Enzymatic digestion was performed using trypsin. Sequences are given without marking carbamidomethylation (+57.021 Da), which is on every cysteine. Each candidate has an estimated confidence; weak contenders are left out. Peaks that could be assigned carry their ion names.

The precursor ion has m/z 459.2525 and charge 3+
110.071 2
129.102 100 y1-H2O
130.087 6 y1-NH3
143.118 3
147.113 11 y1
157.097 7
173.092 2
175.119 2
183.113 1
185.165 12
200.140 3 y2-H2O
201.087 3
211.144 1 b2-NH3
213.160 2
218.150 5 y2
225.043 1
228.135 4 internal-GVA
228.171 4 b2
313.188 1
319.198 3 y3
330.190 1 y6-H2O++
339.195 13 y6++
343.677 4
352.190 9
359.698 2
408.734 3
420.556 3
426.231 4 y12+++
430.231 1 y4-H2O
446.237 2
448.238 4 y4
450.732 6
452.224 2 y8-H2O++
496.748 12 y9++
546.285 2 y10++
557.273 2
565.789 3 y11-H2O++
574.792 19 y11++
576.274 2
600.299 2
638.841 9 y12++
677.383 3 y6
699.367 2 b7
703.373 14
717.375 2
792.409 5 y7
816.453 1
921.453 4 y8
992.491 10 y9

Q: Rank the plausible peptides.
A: VKGVAEDTKETAK - 99%